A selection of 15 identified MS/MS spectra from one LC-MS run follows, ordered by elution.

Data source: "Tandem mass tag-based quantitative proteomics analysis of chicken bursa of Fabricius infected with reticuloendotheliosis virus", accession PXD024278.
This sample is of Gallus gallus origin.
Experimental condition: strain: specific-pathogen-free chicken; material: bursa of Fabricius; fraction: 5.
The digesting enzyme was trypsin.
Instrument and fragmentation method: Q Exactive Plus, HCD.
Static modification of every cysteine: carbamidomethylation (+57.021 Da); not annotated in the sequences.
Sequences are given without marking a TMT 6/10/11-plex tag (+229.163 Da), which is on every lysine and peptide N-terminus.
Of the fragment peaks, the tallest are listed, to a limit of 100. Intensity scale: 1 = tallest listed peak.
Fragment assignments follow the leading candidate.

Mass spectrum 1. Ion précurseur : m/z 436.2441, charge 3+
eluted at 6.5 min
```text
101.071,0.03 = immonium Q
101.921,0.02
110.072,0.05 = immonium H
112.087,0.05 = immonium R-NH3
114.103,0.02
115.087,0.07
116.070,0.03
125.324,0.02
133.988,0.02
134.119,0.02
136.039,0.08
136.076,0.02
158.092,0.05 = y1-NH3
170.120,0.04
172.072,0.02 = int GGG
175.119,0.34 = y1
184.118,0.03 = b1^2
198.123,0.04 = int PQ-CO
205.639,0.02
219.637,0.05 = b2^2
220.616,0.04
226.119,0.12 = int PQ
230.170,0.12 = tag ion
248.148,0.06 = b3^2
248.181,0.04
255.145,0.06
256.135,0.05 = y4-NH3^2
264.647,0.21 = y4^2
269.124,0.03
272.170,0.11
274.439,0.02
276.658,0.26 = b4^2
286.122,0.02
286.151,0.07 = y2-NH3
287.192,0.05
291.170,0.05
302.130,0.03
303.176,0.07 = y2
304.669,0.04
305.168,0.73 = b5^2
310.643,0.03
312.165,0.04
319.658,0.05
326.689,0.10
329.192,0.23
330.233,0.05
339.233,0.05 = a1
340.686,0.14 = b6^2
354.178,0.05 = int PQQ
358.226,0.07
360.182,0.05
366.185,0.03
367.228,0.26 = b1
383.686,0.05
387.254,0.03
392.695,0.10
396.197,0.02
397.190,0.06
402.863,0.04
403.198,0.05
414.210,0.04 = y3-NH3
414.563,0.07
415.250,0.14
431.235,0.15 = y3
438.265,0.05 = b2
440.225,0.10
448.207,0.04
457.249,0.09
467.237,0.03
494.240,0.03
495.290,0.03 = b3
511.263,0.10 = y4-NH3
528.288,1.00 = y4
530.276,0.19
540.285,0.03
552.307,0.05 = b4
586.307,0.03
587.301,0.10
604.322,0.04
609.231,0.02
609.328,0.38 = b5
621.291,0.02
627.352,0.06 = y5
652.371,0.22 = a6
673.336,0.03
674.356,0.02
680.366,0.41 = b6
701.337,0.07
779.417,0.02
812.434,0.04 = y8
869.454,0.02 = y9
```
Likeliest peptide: HAGGGAVPQQR, 0.99

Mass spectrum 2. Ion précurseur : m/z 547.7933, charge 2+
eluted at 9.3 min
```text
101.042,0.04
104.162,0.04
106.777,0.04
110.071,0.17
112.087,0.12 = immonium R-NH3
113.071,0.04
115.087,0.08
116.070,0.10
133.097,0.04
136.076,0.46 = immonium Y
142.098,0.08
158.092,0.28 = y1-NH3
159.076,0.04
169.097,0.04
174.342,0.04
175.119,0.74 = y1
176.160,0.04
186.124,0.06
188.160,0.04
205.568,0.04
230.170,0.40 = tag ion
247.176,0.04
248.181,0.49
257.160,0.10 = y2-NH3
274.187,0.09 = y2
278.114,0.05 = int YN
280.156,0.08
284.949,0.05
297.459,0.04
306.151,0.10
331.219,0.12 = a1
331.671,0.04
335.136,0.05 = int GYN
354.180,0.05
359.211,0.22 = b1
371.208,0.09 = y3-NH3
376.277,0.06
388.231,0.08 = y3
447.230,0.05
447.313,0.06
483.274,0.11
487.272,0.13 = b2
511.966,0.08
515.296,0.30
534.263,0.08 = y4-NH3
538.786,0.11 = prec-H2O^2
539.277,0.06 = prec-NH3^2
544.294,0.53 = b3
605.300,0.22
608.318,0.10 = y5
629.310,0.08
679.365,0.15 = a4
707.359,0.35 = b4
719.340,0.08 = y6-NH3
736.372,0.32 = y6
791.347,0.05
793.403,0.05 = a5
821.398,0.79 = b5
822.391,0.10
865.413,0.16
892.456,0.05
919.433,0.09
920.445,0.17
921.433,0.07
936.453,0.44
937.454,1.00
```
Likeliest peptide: EQGYNVR, 0.99

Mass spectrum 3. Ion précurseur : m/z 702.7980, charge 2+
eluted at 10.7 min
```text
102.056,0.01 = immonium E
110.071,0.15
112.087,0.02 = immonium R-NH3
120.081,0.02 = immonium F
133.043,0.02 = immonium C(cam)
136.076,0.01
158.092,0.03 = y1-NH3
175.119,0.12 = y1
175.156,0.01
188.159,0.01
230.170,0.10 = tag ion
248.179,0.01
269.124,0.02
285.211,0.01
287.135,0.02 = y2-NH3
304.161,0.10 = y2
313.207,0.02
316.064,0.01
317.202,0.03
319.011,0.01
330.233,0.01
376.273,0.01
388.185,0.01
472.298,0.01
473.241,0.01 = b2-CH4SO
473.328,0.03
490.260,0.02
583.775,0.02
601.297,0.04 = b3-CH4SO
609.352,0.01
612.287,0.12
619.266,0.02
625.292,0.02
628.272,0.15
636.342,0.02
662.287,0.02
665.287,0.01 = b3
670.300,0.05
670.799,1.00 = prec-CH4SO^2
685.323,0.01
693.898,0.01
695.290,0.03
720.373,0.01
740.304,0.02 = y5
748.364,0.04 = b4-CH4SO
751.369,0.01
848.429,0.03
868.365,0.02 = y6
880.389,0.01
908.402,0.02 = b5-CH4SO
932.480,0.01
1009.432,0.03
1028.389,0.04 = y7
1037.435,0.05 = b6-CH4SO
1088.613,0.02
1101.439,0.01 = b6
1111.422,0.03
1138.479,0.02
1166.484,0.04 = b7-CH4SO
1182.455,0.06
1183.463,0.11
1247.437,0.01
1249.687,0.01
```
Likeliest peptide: M(ox)CQFCEER, 0.90

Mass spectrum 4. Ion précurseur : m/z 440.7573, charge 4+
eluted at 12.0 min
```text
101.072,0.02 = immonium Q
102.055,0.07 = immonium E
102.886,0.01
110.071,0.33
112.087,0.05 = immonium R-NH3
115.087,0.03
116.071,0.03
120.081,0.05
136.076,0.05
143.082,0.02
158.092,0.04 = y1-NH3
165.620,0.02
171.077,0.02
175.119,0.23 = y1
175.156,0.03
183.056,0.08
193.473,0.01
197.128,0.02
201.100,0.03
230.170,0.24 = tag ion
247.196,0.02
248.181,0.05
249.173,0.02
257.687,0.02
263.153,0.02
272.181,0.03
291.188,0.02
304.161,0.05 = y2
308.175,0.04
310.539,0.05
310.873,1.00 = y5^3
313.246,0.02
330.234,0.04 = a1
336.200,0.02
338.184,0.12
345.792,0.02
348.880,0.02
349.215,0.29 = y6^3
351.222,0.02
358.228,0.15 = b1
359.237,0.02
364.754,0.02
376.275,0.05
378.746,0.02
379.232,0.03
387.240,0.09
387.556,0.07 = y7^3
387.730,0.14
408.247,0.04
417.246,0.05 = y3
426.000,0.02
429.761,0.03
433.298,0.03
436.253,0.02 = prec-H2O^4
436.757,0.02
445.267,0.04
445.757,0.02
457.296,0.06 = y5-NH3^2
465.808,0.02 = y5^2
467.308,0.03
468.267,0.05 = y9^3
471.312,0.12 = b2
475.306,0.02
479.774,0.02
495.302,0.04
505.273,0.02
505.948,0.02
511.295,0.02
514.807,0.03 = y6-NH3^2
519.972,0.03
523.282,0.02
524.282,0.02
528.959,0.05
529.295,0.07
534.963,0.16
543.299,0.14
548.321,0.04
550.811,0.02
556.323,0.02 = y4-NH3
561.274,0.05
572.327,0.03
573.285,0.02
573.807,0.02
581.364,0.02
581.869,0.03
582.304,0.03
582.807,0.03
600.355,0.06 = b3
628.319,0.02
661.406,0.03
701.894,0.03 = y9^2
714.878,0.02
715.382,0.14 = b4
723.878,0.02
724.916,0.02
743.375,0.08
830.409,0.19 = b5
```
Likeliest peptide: QLEDDKRLER, 0.99

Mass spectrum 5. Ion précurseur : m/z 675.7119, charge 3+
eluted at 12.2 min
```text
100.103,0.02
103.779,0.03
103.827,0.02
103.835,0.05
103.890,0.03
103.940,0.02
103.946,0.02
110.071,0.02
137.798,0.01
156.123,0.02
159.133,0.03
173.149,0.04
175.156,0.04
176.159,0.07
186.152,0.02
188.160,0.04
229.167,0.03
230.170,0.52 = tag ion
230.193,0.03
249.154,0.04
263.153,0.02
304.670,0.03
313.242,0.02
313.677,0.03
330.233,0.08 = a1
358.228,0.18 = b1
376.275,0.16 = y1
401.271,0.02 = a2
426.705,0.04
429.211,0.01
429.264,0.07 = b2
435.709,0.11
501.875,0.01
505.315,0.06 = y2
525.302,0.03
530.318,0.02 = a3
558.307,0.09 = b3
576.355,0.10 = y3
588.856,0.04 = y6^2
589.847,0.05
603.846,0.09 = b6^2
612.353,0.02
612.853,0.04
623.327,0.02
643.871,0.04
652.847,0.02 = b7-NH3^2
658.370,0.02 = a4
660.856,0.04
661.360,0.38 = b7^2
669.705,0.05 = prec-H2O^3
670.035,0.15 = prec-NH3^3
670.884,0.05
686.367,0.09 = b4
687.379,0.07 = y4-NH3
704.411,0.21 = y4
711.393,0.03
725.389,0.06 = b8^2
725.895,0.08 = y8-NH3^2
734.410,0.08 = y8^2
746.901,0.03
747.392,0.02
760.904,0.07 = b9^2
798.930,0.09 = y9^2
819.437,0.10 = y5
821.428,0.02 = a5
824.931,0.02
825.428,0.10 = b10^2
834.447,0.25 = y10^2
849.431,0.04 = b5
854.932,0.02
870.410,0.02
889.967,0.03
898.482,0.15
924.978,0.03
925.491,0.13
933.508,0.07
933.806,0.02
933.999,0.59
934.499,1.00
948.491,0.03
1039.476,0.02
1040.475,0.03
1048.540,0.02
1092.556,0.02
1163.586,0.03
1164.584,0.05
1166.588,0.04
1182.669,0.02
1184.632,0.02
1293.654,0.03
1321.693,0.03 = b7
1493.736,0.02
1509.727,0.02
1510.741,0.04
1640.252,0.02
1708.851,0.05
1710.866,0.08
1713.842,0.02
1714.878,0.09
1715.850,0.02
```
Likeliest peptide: QAEQYKDQAEK, 0.99

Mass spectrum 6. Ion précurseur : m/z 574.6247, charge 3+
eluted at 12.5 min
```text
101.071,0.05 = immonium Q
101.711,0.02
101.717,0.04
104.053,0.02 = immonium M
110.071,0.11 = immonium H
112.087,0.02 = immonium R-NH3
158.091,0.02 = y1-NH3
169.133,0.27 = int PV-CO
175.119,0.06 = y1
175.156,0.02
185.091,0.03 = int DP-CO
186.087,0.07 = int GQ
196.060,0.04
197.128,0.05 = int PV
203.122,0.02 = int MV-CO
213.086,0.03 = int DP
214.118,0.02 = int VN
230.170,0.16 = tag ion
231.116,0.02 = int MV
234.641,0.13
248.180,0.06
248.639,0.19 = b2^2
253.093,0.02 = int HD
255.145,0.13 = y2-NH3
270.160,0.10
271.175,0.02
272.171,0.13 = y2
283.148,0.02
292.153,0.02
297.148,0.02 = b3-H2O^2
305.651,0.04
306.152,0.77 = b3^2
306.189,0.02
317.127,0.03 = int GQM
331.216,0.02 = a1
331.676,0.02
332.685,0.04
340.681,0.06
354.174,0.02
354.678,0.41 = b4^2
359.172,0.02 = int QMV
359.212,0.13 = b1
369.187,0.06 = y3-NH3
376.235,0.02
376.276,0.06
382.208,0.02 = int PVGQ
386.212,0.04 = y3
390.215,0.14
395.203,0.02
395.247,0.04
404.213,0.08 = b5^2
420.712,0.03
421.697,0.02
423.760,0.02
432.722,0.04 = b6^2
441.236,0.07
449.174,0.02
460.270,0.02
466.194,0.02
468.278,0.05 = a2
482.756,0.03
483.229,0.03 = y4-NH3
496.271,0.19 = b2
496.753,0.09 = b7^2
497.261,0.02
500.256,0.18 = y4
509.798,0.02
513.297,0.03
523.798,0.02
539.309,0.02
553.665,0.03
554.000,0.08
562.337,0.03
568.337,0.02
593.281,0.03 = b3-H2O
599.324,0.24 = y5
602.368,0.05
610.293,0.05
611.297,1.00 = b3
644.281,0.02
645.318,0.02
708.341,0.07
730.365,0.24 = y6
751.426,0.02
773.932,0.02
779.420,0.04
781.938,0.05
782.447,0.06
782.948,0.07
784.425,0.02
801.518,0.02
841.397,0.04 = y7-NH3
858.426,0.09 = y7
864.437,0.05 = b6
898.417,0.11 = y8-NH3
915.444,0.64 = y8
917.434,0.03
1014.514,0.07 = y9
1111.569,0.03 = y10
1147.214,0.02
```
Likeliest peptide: EHDPVGQMVNNPR, 0.99

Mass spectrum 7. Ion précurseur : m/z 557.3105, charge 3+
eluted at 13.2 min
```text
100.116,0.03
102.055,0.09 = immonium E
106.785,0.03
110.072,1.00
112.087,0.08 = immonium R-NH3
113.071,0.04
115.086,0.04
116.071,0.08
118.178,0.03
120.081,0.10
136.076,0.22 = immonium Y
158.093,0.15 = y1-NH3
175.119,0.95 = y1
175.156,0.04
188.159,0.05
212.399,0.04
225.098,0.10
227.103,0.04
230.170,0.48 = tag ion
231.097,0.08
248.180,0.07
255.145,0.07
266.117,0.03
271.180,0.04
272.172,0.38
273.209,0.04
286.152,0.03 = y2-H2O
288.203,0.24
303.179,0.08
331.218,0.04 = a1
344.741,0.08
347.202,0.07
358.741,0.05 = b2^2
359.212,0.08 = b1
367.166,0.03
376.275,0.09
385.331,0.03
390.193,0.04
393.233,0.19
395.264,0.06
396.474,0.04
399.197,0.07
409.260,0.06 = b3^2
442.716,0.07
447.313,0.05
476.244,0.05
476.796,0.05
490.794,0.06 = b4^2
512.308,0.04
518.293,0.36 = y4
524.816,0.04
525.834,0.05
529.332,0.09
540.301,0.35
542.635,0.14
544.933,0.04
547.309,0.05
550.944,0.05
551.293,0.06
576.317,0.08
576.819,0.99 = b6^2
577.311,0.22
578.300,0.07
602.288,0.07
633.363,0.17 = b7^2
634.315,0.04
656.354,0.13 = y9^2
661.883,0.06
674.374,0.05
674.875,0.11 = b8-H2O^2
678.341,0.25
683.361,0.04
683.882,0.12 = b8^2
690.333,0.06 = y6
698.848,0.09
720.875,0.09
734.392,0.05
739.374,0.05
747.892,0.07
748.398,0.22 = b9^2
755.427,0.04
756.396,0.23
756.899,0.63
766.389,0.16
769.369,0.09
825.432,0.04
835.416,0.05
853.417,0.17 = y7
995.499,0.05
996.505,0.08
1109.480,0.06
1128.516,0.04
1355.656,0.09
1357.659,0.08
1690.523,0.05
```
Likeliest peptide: EKTYGDITER, 0.99

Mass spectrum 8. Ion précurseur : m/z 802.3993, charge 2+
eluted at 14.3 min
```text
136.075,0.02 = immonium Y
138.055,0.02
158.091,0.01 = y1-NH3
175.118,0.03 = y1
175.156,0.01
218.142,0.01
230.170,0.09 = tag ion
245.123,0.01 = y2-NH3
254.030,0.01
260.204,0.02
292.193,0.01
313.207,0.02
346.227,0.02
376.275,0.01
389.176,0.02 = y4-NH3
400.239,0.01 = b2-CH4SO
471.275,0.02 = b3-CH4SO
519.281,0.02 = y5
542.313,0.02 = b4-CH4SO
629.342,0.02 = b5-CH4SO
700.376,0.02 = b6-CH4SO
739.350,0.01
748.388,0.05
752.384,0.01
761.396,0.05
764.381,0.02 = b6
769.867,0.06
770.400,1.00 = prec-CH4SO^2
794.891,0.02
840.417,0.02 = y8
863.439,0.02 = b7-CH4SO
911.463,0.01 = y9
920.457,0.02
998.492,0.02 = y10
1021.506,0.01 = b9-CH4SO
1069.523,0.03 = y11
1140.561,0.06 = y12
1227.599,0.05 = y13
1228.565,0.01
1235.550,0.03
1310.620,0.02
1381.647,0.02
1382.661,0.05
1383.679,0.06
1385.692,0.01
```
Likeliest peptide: M(ox)SAASAYGTLSGSR, 0.90

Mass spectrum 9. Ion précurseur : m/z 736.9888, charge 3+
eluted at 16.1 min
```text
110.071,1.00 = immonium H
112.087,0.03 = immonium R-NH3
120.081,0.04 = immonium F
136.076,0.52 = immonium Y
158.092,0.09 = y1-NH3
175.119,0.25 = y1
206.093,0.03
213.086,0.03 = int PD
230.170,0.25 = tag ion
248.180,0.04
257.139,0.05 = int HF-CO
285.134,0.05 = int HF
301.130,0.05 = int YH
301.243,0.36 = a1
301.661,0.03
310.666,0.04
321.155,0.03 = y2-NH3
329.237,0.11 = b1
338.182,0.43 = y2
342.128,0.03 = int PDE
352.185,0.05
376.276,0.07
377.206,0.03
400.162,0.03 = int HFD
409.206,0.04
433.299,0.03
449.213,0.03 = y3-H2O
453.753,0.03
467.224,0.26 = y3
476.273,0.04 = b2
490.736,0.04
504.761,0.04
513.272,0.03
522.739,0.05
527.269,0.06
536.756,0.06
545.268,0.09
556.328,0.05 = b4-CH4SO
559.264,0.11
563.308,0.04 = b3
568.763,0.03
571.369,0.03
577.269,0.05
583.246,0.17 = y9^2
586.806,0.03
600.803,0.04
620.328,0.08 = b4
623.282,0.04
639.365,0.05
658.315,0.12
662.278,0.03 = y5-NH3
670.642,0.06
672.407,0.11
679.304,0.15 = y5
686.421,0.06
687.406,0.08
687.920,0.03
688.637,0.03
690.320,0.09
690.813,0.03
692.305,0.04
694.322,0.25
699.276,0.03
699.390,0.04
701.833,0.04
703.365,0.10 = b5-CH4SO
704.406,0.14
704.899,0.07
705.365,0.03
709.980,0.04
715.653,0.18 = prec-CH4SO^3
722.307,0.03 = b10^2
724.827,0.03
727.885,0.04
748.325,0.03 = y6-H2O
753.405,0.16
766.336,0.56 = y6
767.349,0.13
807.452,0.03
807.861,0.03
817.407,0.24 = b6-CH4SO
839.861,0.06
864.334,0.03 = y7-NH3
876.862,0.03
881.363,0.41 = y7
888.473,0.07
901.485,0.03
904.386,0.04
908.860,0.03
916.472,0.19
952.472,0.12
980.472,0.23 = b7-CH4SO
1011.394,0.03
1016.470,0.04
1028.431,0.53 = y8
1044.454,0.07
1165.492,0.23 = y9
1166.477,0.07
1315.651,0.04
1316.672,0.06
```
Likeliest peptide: VM(ox)SGM(ox)NYHFDSPDEYR, 0.99

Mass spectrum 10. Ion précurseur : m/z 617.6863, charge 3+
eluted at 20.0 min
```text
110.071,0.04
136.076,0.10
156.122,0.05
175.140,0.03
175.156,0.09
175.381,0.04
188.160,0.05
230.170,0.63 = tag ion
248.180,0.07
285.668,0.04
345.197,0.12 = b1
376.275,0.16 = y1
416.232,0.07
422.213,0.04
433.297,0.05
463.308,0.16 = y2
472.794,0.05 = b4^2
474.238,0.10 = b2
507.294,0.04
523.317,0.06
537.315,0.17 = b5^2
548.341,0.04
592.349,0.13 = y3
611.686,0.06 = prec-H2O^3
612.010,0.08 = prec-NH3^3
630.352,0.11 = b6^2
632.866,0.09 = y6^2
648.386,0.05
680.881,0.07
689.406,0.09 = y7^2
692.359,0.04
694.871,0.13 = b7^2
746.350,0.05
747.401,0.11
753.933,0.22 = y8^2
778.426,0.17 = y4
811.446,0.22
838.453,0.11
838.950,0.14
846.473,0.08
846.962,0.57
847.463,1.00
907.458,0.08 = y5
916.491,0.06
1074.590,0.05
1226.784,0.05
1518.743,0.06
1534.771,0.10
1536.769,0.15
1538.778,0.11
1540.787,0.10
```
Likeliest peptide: DEIKEWESK, 0.99

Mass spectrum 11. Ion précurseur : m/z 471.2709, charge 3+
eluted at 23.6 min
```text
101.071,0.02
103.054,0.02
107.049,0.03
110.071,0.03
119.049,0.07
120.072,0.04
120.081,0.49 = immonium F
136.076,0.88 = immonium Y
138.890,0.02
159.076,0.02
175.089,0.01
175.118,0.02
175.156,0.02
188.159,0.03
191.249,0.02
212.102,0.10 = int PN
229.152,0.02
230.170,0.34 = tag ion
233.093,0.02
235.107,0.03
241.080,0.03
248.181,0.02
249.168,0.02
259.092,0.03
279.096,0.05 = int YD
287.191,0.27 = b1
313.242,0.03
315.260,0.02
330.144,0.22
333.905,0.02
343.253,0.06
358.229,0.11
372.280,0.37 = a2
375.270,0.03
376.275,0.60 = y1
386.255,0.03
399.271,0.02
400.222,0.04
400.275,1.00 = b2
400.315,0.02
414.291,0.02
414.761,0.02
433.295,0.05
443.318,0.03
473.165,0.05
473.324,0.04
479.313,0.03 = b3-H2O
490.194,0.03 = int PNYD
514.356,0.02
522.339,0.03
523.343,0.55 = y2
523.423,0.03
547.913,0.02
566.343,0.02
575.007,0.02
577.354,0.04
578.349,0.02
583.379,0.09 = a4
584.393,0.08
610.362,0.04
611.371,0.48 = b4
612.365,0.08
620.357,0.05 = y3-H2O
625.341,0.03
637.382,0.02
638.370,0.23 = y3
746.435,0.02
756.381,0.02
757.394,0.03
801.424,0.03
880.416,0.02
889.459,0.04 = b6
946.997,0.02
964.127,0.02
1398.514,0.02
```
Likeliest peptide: GIPNYDFK, 0.99

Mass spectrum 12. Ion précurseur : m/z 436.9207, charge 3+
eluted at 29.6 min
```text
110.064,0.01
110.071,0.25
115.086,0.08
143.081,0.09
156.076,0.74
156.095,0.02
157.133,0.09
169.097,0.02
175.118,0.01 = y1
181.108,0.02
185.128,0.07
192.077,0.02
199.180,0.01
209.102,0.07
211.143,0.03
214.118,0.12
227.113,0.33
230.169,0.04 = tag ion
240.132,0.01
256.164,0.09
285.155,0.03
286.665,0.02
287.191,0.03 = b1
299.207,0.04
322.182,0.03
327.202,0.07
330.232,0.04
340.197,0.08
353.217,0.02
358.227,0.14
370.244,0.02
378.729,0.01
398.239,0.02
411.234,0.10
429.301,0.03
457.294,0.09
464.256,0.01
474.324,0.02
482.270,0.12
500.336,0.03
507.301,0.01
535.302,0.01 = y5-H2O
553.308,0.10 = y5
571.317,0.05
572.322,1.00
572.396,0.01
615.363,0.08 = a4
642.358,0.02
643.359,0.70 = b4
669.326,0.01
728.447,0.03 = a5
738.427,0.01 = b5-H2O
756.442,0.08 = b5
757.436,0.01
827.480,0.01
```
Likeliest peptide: GLDQLSPPPR, 0.90

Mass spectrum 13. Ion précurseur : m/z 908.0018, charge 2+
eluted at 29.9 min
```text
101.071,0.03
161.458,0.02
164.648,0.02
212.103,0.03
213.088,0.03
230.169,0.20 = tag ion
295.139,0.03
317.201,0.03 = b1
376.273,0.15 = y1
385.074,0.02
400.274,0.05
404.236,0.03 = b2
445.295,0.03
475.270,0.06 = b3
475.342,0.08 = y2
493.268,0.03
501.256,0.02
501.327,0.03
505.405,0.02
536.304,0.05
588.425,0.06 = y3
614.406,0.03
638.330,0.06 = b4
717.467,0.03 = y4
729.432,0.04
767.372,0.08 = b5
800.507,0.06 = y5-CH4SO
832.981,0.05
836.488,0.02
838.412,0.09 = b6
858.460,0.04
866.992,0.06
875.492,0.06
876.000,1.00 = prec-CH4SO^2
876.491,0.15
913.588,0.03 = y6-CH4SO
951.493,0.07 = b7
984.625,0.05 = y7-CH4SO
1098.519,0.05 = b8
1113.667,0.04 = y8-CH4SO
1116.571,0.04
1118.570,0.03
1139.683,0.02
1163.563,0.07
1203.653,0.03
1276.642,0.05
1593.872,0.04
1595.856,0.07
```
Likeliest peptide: SSAYEALM(ox)EIVK, 0.99

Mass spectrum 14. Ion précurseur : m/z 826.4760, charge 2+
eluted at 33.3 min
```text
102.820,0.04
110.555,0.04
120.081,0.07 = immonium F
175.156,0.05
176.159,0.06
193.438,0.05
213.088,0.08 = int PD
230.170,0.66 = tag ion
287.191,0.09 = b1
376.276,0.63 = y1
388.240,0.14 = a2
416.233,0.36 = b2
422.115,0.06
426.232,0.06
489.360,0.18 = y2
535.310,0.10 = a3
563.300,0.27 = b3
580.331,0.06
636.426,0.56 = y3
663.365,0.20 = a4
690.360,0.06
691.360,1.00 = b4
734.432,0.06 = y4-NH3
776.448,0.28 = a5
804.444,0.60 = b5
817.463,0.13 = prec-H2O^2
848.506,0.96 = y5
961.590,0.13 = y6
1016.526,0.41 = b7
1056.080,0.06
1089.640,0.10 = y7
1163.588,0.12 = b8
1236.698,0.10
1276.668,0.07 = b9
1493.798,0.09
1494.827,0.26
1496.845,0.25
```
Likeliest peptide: GEFQLPDFLK, 0.99

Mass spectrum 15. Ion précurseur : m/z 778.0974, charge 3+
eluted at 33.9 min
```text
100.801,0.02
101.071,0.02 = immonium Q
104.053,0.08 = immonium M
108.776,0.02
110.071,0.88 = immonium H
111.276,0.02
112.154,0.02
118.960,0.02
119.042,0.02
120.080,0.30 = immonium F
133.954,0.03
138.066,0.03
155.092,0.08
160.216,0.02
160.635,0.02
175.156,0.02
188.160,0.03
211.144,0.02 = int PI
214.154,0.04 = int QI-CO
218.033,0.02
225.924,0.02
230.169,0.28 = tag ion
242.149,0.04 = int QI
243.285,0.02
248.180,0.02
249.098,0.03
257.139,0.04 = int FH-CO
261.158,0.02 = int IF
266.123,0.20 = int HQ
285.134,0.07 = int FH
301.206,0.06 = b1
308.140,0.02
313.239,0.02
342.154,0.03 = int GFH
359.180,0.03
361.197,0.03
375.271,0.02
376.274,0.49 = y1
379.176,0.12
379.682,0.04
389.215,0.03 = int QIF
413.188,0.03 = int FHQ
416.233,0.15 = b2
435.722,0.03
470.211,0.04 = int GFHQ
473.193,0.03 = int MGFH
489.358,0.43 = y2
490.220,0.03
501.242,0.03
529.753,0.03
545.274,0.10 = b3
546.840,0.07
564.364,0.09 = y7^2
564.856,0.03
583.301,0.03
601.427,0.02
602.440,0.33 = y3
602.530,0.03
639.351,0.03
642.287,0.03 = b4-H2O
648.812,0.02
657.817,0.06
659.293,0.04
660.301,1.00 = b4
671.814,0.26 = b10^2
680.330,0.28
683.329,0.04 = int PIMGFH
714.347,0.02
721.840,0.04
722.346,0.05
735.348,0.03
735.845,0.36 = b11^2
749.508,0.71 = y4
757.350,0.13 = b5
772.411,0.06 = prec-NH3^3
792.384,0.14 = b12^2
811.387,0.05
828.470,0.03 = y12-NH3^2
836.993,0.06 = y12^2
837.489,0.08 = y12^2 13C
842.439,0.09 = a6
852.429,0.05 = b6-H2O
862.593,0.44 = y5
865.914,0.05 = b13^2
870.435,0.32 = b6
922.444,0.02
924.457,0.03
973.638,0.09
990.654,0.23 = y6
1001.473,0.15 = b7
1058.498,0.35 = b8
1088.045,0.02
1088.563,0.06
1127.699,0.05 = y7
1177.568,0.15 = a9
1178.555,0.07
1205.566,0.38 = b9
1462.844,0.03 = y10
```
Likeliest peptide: ADEDPIMGFHQIFLLK, 0.99